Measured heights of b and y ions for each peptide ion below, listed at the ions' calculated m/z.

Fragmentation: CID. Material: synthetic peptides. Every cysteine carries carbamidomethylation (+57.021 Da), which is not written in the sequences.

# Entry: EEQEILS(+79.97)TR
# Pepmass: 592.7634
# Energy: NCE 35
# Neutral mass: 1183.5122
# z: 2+
175.119(6%) "y1"
259.092(7%) "b2"
276.167(19%) "y2"
278.628(2%) "y4^2+"
335.170(2%) "y5^2+"
387.151(6%) "b3"
443.165(100%) "y3"
463.721(21%) "y7^2+"
516.194(18%) "b4"
528.242(82%) "y8^2+"
556.249(89%) "y4"
629.278(14%) "b5"
669.333(38%) "y5"
742.362(18%) "b6"
798.376(18%) "y6"
909.360(5%) "b7"
926.434(3%) "y7"
1010.408(5%) "b8"

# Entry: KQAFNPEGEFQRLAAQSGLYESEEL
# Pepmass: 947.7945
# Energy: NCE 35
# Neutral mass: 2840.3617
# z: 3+
328.198(2%) "b3"
475.266(4%) "b4"
477.219(5%) "y4"
589.309(2%) "b5"
606.262(6%) "y5"
638.801(6%) "b11^2+"
716.852(11%) "b12^2+"
769.325(20%) "y6"
773.394(21%) "b13^2+"
783.394(3%) "y14^2+"
808.913(45%) "b14^2+"
815.405(3%) "b7"
844.431(50%) "b15^2+"
847.423(2%) "y15^2+"
872.426(8%) "b8"
882.409(10%) "y7"
908.460(73%) "b16^2+"
920.957(2%) "y16^2+"
951.977(4%) "b17^2+"
980.487(13%) "b18^2+"
985.479(11%) "y17^2+"
1001.469(2%) "b9"
1013.989(3%) "y18^2+"
1026.463(17%) "y9"
1037.029(100%) "b19^2+"
1118.561(70%) "b20^2+"
1127.037(10%) "y20^2+"
1148.537(2%) "b10"
1154.521(10%) "y10"
1183.082(72%) "b21^2+"
1184.059(32%) "y21^2+"
1225.558(18%) "y11"
1226.598(29%) "b22^2+"
1276.596(1%) "b11"
1291.120(51%) "b23^2+"
1293.111(4%) "y23^2+"
1296.595(4%) "y12"
1355.641(10%) "b24^2+"
1357.141(7%) "y24^2+"
1409.679(2%) "y13"

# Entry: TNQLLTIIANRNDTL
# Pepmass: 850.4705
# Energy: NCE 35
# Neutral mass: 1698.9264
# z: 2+
344.156(1%) "b3"
457.241(3%) "b4"
458.746(8%) "y8^2+"
570.325(4%) "b5"
618.321(4%) "y5"
619.864(2%) "b11^2+"
671.372(13%) "b6"
676.886(2%) "b12^2+"
732.363(14%) "y6"
734.399(6%) "b13^2+"
784.923(100%) "b14^2+"
803.401(19%) "y7"
897.540(5%) "b8"
916.485(21%) "y8"
968.578(4%) "b9"
1029.569(6%) "y9"
1082.620(1%) "b10"
1130.616(13%) "y10"
1238.722(5%) "b11"
1243.700(6%) "y11"
1352.765(1%) "b12"
1356.785(3%) "y12"
1467.791(1%) "b13"

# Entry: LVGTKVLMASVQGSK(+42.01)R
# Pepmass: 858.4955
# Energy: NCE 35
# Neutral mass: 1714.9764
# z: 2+
270.181(1%) "b3"
345.224(5%) "y2"
371.229(10%) "b4"
432.257(6%) "y3"
437.741(1%) "y8^2+"
457.281(2%) "b9^2+"
489.278(30%) "y4"
499.324(12%) "b5"
500.797(4%) "b10^2+"
550.331(2%) "b11^2+"
559.803(3%) "y10^2+"
598.392(22%) "b6"
609.337(4%) "y11^2+"
614.360(6%) "b12^2+"
617.337(33%) "y5"
673.385(12%) "y12^2+"
686.387(4%) "b14^2+"
711.476(36%) "b7"
716.405(32%) "y6"
723.909(6%) "y13^2+"
752.419(36%) "y14^2+"
771.440(6%) "b15^2+"
801.953(14%) "y15^2+"
803.437(66%) "y7"
842.517(36%) "b8"
874.474(64%) "y8"
913.554(30%) "b9"
1000.586(13%) "b10"
1005.515(82%) "y9"
1099.654(19%) "b11"
1118.599(100%) "y10"
1217.667(65%) "y11"
1227.713(20%) "b12"
1284.734(6%) "b13"
1345.762(9%) "y12"
1371.766(2%) "b14"
1503.831(3%) "y14"
1541.872(5%) "b15"

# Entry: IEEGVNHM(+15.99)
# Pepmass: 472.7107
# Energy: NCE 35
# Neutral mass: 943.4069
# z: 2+
166.053(1%) "y1"
243.134(57%) "b2"
303.112(4%) "y2"
351.647(2%) "y6^2+"
372.177(12%) "b3"
416.169(3%) "y7^2+"
417.155(22%) "y3"
429.198(3%) "b4"
516.224(5%) "y4"
528.266(8%) "b5"
573.245(30%) "y5"
642.309(1%) "b6"
702.288(100%) "y6"
779.368(3%) "b7"
831.330(10%) "y7"

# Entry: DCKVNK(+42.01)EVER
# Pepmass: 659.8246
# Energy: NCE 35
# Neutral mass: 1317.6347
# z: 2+
276.065(4%) "b2"
304.162(2%) "y2"
403.230(4%) "y3"
404.160(3%) "b3"
503.228(9%) "b4"
522.296(20%) "y8^2+"
532.273(5%) "y4"
602.311(100%) "y9^2+"
617.271(2%) "b5"
702.378(6%) "y5"
787.377(2%) "b6"
816.421(36%) "y6"
915.489(28%) "y7"
916.419(11%) "b7"
1015.488(1%) "b8"
1043.584(5%) "y8"
1144.530(2%) "b9"